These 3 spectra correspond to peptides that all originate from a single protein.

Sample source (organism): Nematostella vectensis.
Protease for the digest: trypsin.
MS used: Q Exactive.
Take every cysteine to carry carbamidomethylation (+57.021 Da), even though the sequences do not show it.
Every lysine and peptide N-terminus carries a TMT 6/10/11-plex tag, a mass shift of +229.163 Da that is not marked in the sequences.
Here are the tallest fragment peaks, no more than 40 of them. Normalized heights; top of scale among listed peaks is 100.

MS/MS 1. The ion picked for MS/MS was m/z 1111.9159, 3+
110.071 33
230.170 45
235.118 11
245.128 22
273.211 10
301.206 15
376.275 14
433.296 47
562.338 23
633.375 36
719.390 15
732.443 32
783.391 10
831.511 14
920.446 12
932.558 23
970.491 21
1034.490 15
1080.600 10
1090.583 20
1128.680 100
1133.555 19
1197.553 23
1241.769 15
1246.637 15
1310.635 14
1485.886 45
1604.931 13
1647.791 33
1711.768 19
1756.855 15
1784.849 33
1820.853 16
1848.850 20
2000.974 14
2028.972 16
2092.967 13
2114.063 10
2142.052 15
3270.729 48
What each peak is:
376.275 → y1 +K
433.296 → y2 +G
562.338 → y3 +E
633.375 → y4 +A
732.443 → y5 +V
831.511 → y6 +V
932.558 → y7 +T
1128.680 → y9 +PV
1241.769 → y10 +L
1485.886 → y12 +PF
301.206 → b1 +A
783.391 → b5
920.446 → b6 +H
1034.490 → b7 +N
1197.553 → b8 +Y
1310.635 → b9 +L
1848.850 → b14
2092.967 → b16 +PF
1604.931 → y13-H2O
719.390 → b5-CH4SO
970.491 → b7-CH4SO
1133.555 → b8-CH4SO
1246.637 → b9-CH4SO
1647.791 → b13-CH4SO
1784.849 → b14-CH4SO
2028.972 → b16-CH4SO
2142.052 → b17-CH4SO
273.211 → a1
1820.853 → a14
1090.583 → parent-CH4SO+++
235.118 → int HP
245.128 → int PF
110.071 → immonium H
230.170 → whole tag
Best match: AM[+15.9949]TYAHNYLGQTDHPFLPVTVVAEGK
Est. probability: 99%

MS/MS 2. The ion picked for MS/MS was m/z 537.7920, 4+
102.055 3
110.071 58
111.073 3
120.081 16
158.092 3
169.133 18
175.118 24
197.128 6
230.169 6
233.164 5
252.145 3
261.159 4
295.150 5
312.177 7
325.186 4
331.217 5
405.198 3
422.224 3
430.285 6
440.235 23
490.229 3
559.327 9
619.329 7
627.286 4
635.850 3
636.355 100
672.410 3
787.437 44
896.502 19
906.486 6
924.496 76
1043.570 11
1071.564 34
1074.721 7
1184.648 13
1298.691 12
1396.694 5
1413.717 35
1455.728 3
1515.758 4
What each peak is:
175.118 → y1 +R
312.177 → y2 +H
440.235 → y3 +Q
636.355 → y5 +PV
331.217 → b1 +T
430.285 → b2 +V
559.327 → b3 +E
672.410 → b4 +L
787.437 → b5 +D
924.496 → b6 +H
1071.564 → b7 +F
1184.648 → b8 +L
1298.691 → b9 +N
1413.717 → b10 +D
158.092 → y1-NH3
295.150 → y2-NH3
422.224 → y3-H2O
619.329 → y5-NH3
906.486 → b6-H2O
1396.694 → b10-NH3
896.502 → a6
1043.570 → a7
169.133 → int VP-CO
197.128 → int VP
233.164 → int FL-CO
261.159 → int FL
325.186 → int PVQ
490.229 → int FLND
102.055 → immonium E
110.071 → immonium H
120.081 → immonium F
230.169 → whole tag
111.073 → immonium H isotope
Best match: TVELDHFLNDVPVQHR
Est. probability: 99%

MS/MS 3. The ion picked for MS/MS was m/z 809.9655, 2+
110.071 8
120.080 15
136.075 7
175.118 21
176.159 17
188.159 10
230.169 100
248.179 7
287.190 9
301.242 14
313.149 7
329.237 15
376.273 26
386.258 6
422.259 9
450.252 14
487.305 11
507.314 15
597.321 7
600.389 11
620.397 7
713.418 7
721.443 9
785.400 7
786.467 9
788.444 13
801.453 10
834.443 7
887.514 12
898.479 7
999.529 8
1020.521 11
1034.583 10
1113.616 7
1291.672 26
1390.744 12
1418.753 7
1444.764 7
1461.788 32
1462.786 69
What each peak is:
376.273 → y1 +K
507.314 → y2 +M
620.397 → y3 +I
721.443 → y4 +T
287.190 → b1 +G
450.252 → b2 +Y
597.321 → b3 +F
785.400 → b5 +ST
898.479 → b6 +L
999.529 → b7 +T
422.259 → a2
801.453 → parent-NH3++
120.080 → immonium F
136.075 → immonium Y
230.169 → whole tag
Best match: GYFSTLTIMK
Est. probability: 99%

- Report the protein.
  Gelsolin-like domain-containing protein (NEMVEDRAFT_v1g98476, A7RZ88).

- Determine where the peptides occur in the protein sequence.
  TVELDHFLNDVPVQHR (113-128), GYFSTLTIMK (140-149), AMTYAHNYLGQTDHPFLPVTVVAEGK (314-339).

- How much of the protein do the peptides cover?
  Of the 348 residues in the protein, the peptides cover 52, or 15%.